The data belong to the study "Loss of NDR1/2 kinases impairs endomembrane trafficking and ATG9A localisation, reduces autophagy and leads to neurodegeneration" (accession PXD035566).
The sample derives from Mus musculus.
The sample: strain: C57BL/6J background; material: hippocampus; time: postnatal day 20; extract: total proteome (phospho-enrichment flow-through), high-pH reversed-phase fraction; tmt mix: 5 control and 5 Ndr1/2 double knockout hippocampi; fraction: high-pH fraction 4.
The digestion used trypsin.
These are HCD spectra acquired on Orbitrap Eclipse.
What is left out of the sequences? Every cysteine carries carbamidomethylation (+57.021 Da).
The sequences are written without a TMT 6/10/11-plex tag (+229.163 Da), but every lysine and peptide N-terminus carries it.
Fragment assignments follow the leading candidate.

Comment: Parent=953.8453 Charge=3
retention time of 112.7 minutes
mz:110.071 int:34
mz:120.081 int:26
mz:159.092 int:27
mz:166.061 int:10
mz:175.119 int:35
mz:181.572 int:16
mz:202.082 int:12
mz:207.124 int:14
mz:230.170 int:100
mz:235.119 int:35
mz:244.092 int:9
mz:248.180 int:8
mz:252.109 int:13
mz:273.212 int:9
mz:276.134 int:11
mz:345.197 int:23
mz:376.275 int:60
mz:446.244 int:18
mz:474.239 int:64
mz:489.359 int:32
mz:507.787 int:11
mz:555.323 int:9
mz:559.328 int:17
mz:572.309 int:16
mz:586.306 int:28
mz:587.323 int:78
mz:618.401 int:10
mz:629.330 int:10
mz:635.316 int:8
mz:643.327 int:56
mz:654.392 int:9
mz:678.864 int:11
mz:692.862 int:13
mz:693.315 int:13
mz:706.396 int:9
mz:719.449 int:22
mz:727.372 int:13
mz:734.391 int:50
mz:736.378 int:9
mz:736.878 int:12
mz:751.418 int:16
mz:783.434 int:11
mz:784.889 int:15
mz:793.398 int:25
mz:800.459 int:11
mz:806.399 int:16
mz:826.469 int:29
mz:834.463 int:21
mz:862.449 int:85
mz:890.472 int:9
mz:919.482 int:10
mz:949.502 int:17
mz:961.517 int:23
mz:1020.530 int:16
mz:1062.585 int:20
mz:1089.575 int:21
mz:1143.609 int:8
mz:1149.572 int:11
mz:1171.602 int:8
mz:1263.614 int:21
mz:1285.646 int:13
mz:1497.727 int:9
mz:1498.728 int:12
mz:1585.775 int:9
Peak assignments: 376.275 (y1+ +K), 489.359 (y2+ +L), 618.401 (y3+ +E), 719.449 (y4+ +T), 949.502 (y6+ +DD), 1062.585 (y7+ +I), 800.459 (b4+), 1171.602 (b7+ +NQE), 586.306 (b7++), 1285.646 (b8+ +N), 643.327 (b8++), 692.862 (b9++ +V), 736.378 (b10++ +S), 1585.775 (b11+ +N), 793.398 (b11++), 555.323 (b2-NH3+), 654.392 (b3-NH3+), 783.434 (b4-NH3+), 727.372 (b10-H2O++), 784.889 (b11-NH3++), 890.472 (b13-H2O++), 1143.609 (a7+), 159.092 (immonium W), 230.170 (cleaved tag), 736.878 (b10++ isotope)
Sequence: WRVENQENVSNLVIDDTELK
Conf.: very strong, 99%
Formula: C119[13C]8H205N31[15N]2O41; Monoisotopic mass: 2858.5180 Da; Mass error: -1.4 ppm; Bonds covered: 12 of 19; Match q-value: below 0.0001; Source protein: Adenylyl cyclase-associated protein 1 (Cap1, P40124); Residues: 328-347; Precursor neutral mass: 2858.514 Da